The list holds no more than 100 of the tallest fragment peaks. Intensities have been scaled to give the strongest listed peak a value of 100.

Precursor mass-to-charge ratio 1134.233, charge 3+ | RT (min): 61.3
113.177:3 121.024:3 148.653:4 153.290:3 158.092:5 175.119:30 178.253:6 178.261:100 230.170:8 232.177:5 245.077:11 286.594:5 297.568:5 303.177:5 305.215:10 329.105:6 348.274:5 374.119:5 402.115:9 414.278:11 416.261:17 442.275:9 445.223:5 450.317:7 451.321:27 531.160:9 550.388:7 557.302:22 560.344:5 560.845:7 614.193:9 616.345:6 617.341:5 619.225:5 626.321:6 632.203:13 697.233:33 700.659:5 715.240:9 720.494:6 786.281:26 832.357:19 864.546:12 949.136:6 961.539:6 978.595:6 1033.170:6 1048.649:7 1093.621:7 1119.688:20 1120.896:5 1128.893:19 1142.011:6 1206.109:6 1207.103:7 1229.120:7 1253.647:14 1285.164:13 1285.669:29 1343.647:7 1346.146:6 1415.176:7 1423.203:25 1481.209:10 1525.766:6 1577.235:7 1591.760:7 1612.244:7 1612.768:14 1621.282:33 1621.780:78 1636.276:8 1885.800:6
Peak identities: {"175.119": "y1 +R", "303.177": "y2 +Q", "416.261": "y3 +L", "616.345": "y5 +AE", "1048.649": "y6 +K[+304.2071]", "1119.688": "y7 +A", "560.344": "y7(2+)", "1285.164": "y18(2+)", "442.275": "b1 +[+304.2071]-H", "557.302": "b2 +D", "832.357": "b4 +C[+57.0215]D", "158.092": "y1-NH3", "414.278": "a1", "305.215": "tag ion", "1285.669": "y18(2+) M+1"}
Suggested sequence: [+304.2071]-HDC[+57.0215]DLLREQYEEEMEAK[+304.2071]AELQR (90%)
Chemical formula: C131[13C]14H232N36[15N]4O49S2; Matched intensity: 23%; Cleavages seen: 9 of 21; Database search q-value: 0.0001; From protein: Myosin-6 (Myh6, Q02566); Location: 1340-1361; Organism: Mus musculus; Precursor neutral mass: 3399.677 Da

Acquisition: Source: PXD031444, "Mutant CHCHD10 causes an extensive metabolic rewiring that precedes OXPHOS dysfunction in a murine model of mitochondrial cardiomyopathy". Species sampled: Mus musculus. Conditions of this sample: material: heart. Peptides were generated by digestion with trypsin. Fragment spectra were generated by HCD and measured on Orbitrap Fusion Lumos.